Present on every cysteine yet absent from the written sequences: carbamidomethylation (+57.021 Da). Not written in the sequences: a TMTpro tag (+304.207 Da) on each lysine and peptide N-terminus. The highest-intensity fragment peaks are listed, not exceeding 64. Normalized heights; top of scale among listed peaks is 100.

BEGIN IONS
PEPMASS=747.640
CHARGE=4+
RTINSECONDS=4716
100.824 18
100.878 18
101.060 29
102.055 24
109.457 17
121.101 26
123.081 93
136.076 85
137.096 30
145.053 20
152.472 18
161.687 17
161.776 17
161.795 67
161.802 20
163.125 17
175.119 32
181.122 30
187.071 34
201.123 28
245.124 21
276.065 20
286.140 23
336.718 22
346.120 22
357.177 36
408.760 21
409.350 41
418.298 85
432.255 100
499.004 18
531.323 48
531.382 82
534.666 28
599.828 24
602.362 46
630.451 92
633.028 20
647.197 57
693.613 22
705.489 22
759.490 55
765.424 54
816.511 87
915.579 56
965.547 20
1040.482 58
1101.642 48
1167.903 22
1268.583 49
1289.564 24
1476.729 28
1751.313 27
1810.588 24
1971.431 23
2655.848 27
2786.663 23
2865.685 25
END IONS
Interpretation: ILVEGVGEVQEYVDICDYAVGLSR
Est. probability: 0.99
Modified residues: only the fixed ones | Bonds covered: 14 of 23 | Measured neutral mass: 2986.531 Da
Peak identities: 102.055 is Imm-E; 136.076 is Imm-Y; 175.119 is y1; 187.071 is EG internal; 201.123 is LS internal; 245.124 is y2-NH3; 276.065 is CD internal; 286.140 is VEG internal; 357.177 is EVQ internal; 418.298 is b1; 432.255 is y4; 531.323 is y5; 531.382 is b2; 602.362 is y6; 630.451 is b3; 759.490 is b4; 765.424 is y7; 816.511 is b5; 915.579 is b6; 1040.482 is y9; 1101.642 is b8; 1268.583 is y11

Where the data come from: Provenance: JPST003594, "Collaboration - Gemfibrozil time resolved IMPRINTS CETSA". The sample was taken from Homo sapiens. Sample details: strain: PC3; fraction: 8. The proteins had been digested by trypsin. Instrument: Q Exactive; fragmentation: HCD.